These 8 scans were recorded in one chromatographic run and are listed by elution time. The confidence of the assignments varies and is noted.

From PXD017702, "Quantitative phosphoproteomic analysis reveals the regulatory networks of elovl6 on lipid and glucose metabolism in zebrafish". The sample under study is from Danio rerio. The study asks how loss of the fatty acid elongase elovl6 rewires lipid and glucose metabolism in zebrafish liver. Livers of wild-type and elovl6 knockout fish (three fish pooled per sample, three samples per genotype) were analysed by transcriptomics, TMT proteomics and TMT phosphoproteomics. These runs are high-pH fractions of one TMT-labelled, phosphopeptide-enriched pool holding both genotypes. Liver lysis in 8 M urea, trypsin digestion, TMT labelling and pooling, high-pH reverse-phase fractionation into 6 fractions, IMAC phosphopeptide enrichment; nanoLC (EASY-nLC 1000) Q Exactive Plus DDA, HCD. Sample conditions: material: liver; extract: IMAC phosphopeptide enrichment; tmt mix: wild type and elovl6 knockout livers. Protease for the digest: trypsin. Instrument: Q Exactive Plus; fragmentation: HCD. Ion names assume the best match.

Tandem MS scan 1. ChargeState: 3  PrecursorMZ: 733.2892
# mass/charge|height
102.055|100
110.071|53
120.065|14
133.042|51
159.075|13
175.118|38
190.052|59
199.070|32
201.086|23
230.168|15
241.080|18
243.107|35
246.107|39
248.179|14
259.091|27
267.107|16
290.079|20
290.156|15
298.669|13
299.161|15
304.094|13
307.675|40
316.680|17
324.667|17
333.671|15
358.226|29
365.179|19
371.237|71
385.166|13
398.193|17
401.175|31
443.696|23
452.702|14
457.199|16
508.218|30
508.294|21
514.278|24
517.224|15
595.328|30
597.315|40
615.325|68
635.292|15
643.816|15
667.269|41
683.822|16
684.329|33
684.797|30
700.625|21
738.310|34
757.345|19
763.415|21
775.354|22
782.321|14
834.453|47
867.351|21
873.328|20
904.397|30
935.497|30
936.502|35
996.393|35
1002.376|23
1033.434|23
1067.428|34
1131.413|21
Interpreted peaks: y1 +T at 120.065, y4 +HSG at 401.175, y6 +HE at 667.269, y7 +A at 738.310, y8 +E at 867.351, y9 +E at 996.393, y10 +A at 1067.428, b1 +(tmt)-Q at 358.226, b5 at 873.328, b6 +E at 1002.376, b7 +E at 1131.413, y1-H2O at 102.055, y2-H2O at 159.075, y3-H2O at 246.107, b3-H3PO4 at 514.278, b4-H3PO4 at 615.325, b5-H3PO4 at 775.354, b6-H3PO4 at 904.397, b7-H3PO4 at 1033.434, parent-H3PO4 3+ at 700.625, imm H at 110.071, imm C(cam) at 133.042, whole tag at 230.168
Proposed sequence: (tmt)-QS(ph)STC(cam)EEAEEAHEHSGT
Confidence in the match: favoured
Other candidates: (tmt)-QSS(ph)TC(cam)EEAEEAHEHSGT, outside chance
The peaks do not settle the modification site.
Protein match: Protein NOXP20 isoform X1 (fam114a1, A0A8M3B814)

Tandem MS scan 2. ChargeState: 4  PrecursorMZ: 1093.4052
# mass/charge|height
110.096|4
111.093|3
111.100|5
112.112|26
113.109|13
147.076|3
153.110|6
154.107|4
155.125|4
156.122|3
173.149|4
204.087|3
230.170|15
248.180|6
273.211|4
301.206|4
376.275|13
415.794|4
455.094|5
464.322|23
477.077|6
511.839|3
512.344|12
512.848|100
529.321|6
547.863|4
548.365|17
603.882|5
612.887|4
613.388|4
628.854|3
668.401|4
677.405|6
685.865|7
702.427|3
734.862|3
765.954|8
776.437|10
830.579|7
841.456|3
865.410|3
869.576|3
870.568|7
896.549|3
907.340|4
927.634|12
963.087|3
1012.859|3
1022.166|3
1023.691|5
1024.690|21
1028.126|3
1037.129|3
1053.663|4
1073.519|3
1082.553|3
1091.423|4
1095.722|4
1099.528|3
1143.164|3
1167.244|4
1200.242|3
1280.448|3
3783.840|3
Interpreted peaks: y1 +K(tmt) at 376.275, y3 +K(tmt)P at 830.579, y3 2+ at 415.794, y4 +P at 927.634, y4 2+ at 464.322, y6 +PA at 1095.722, y6 2+ at 548.365, b1 +(tmt)-A at 301.206, a1 at 273.211, whole tag at 230.170
Proposed sequence: (tmt)-APAPTPTRAPAPAPTRAPAPAPTPASAPAPVPVPAPK(tmt)PK(tmt) via the M+1 peak
Confidence in the match: uncertain

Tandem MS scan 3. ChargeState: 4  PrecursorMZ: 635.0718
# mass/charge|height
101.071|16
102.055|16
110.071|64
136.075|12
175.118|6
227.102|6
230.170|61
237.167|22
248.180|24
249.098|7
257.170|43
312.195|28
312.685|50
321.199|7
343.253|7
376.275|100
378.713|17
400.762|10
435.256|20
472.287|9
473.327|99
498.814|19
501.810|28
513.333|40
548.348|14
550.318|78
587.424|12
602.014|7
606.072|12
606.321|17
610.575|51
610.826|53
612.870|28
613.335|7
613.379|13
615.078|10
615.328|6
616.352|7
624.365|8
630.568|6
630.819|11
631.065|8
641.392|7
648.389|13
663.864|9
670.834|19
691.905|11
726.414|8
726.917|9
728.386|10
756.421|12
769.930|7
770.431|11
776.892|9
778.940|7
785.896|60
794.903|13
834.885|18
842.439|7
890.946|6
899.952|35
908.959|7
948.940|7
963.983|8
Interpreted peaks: y1 +K(tmt) at 376.275, y2 +H at 513.333, y2 2+ at 257.170, y3 +Q at 641.392, y3 2+ at 321.199, y4 +D at 756.421, y4 2+ at 378.713, y5 2+ +I at 435.256, b1 +(tmt)-L at 343.253, b5 2+ at 400.762, b8 2+ +PSN(deam) at 550.318, b13 2+ at 834.885, b15 2+ +ID at 948.940, y3-NH3 at 624.365, y3-NH3 2+ at 312.685, y10-H3PO4 2+ at 670.834, b10-H3PO4 2+ at 613.335, b11-H3PO4 2+ at 663.864, b12-H3PO4 2+ at 728.386, b13-H3PO4 2+ at 785.896, b14-H3PO4 2+ at 842.439, b15-H3PO4 2+ at 899.952, b16-H3PO4 2+ at 963.983, parent-H3PO4 4+ at 610.575, parent-H2O 4+ at 630.568, parent-NH3 4+ at 630.819, imm Q at 101.071, imm E at 102.055, imm H at 110.071, whole tag at 230.170, parent-H3PO4 4+ M+1 at 610.826, parent-NH3 4+ M+1 at 631.065
Proposed sequence: (tmt)-LSLTRPSN(deam)GS(ph)TEDIDQHK(tmt)
Confidence in the match: probable
Elemental formula: C98[13C]8H176N27[15N]2O40P | Precursor error: +0.2 ppm | Protein match: Leucine-rich repeat and calponin homology domain-containing protein 1 isoform X1 (lrch1, A0A8M9QG10)

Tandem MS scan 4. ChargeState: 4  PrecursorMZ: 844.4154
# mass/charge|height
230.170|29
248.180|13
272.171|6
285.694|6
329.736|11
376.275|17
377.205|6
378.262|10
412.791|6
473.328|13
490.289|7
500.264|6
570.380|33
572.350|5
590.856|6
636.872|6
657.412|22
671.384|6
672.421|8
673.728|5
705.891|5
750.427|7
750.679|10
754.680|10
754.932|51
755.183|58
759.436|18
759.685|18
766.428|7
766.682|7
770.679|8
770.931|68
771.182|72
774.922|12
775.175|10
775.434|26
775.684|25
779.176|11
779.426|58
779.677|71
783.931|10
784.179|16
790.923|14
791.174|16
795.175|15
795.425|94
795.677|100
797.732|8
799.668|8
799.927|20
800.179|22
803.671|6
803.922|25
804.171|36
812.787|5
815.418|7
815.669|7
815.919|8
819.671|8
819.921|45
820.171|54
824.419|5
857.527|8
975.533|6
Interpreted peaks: y1 +K(tmt) at 376.275, y2 +P at 473.328, y3 +P at 570.380, y3 2+ at 285.694, y4 +S at 657.412, y6 +SI at 857.527, y8 2+ +K(tmt)E at 672.421, b1 +(tmt)-M(ox) at 377.205, b2 +L at 490.289, b6 2+ at 572.350, b7 2+ +E at 636.872, b8-H3PO4 2+ at 671.384, parent-H3PO4 4+ at 819.921, whole tag at 230.170, parent-H3PO4 4+ M+1 at 820.171
Proposed sequence: (tmt)-M(ox)LPQAK(tmt)ES(ph)S(ph)EES(ph)K(tmt)ESISPPK(tmt)
Confidence in the match: uncertain
Other candidates: (tmt)-M(ox)LPQAK(tmt)ES(ph)SEES(ph)K(tmt)ES(ph)ISPPK(tmt), outside chance; (tmt)-M(ox)LPQAK(tmt)ES(ph)S(ph)EESK(tmt)ES(ph)ISPPK(tmt), outside chance; (tmt)-M(ox)LPQAK(tmt)ESS(ph)EES(ph)K(tmt)ES(ph)ISPPK(tmt), outside chance
The peaks do not settle the modification site.

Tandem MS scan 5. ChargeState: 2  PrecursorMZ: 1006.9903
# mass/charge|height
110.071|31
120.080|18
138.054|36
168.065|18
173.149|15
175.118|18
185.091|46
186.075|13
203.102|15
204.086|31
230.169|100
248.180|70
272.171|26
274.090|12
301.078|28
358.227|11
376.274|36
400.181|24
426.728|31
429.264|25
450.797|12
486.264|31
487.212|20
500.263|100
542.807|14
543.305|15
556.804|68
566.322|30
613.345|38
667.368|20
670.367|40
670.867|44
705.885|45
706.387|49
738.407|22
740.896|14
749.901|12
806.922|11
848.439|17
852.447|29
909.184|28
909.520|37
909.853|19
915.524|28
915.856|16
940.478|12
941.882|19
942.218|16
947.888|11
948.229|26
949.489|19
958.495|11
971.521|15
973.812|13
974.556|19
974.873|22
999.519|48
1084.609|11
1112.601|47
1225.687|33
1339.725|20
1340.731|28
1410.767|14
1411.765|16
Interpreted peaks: y2 +T(ph)T at 301.078, b2 +(tmt)-GA at 358.227, b3 +A at 429.264, b4 +H at 566.322, b5 +T at 667.368, b6 +A at 738.407, b7 +N at 852.447, b8 +F at 999.519, b9 +L at 1112.601, b9 2+ at 556.804, b10 +L at 1225.687, b10 2+ at 613.345, b11 +N at 1339.725, b11 2+ at 670.367, b12 +A at 1410.767, b12 2+ at 705.885, y2-H3PO4 at 203.102, b16-NH3 2+ at 848.439, a8 at 971.521, a9 at 1084.609, imm H at 110.071, imm F at 120.080, whole tag at 230.169, b11 2+ M+1 at 670.867, b12 2+ M+1 at 706.387, b11 M+1 at 1340.731, b12 M+1 at 1411.765
Proposed sequence: (tmt)-GAAHTANFLLNASGGTT(ph)T
Confidence in the match: favoured
Other candidates: (tmt)-GAAHTANFLLNAS(ph)GGTTT, outside chance; (tmt)-GAAHTANFLLNASGGT(ph)TT, outside chance
The peaks do not settle the modification site.
Protein match: ATP-citrate synthase isoform X1 (aclya, A0AC58ILN4)

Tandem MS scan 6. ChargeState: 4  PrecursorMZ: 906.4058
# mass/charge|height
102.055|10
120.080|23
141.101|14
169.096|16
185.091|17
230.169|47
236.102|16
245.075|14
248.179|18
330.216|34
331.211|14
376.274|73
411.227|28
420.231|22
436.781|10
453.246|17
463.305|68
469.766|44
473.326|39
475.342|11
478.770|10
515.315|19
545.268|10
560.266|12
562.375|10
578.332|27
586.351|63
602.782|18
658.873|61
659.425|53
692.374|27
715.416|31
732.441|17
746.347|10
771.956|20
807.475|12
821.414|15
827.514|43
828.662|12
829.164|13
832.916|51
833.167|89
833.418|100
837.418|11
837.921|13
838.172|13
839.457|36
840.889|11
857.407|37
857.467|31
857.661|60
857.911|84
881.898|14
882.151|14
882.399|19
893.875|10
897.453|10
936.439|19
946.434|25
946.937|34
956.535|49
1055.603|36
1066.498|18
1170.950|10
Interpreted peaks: y3 2+ +EK(tmt)R at 331.211, y5 2+ +ED at 453.246, b4 2+ at 436.781, b8 2+ at 658.873, b9 2+ +I at 715.416, b10 2+ +L at 771.956, b11 2+ +A at 807.475, y7-H3PO4 2+ at 545.268, y8-H3PO4 2+ at 602.782, parent-H3PO4 4+ at 881.898, imm E at 102.055, whole tag at 230.169, parent-H3PO4 4+ M+1 at 882.151, parent-H3PO4 4+ M+2 at 882.399
Proposed sequence: (tmt)-VK(tmt)GESIEDILAET(ph)DS(ph)DDS(ph)DEDEK(tmt)R
Confidence in the match: favoured

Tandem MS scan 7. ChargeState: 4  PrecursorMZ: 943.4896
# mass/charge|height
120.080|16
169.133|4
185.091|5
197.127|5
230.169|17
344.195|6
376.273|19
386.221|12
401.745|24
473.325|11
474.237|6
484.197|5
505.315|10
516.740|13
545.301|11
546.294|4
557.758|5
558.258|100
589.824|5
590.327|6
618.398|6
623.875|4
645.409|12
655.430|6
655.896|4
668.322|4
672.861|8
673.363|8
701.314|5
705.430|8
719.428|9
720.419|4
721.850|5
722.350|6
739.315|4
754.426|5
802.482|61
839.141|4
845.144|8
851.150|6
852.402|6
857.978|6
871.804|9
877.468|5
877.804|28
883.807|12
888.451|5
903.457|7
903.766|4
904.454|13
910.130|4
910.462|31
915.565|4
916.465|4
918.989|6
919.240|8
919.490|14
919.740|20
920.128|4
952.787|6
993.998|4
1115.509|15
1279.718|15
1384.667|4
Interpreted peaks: y1 +K(tmt) at 376.273, y2 +E at 505.315, y3 +L at 618.398, y4 +S at 705.430, y5 +P at 802.482, y5 2+ at 401.745, y6 +I at 915.565, y21 2+ at 1279.718, b2 +(tmt)-ED at 474.237, b7 2+ at 516.740, b22 3+ at 903.766, b23 3+ +F at 952.787, b8-H3PO4 at 1115.509, b8-H3PO4 2+ at 558.258, parent-H3PO4 4+ at 918.989, internal PV-CO at 169.133, internal PS at 185.091, internal PV at 197.127, internal PVF at 344.195, imm F at 120.080, whole tag at 230.169, parent-H3PO4 4+ M+1 at 919.240, parent-H3PO4 4+ M+2 at 919.490, parent-H3PO4 4+ M+3 at 919.740
Proposed sequence: (tmt)-EDTGREDT(ph)PPPVPERN(deam)GEIIPVFIPSLEK(tmt)
Confidence in the match: favoured
Other candidates: (tmt)-EDTGREDT(ph)PPPVPERNGEIIPVFIPSLEK(tmt) via the M+1 peak, outside chance
The extra dalton could be deamidation or an isotope peak.
Protein match: Na(+)/H(+) exchange regulatory cofactor NHE-RF (nherf1b, A0A8M2BLP8)

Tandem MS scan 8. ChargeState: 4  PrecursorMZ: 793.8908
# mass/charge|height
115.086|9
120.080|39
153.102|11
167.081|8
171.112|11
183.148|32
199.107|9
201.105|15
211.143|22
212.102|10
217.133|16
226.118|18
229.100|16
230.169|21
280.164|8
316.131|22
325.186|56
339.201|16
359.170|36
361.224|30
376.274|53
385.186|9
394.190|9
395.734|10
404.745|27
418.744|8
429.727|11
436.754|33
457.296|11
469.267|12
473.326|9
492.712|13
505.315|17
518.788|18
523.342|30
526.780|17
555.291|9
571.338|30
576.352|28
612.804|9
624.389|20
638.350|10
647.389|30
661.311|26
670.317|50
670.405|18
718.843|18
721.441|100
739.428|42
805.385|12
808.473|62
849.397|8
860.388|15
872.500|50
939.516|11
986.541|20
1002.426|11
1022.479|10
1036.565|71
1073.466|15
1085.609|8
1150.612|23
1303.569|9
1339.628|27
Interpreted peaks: y1 +K(tmt) at 376.274, y2 +F at 523.342, y3 +T at 624.389, y4 +P at 721.441, y4 2+ at 361.224, y5 +S at 808.473, y5 2+ at 404.745, y6 +M at 939.516, y7 +P at 1036.565, y7 2+ at 518.788, y8 +N at 1150.612, b2 +(tmt)-NI at 457.296, b3 +N at 571.338, b4 +V at 670.405, y5-H2O 2+ at 395.734, b5-H3PO4 at 739.428, b11-H3PO4 at 1339.628, internal PT-CO at 171.112, internal PT at 199.107, internal PM-CO at 201.105, internal NP at 212.102, internal PM at 229.100, internal PMS at 316.131, internal LNP at 325.186, internal PFN at 359.170, imm F at 120.080, whole tag at 230.169
Proposed sequence: (tmt)-NINVS(ph)PTDGDDPFNP(ox)LNPMSPTFK(tmt) via the M+1 peak
Confidence in the match: probable
Other candidates: (tmt)-NINVS(ph)PTDGDDP(ox)FNPLNPMSPTFK(tmt) via the M+1 peak, outside chance
The peaks do not settle the modification site.
Elemental formula: C131[13C]8H214N31[15N]2O47PS | Protein match: Uncharacterized protein lsp1a isoform X1 (lsp1a, A0A8M1RN68)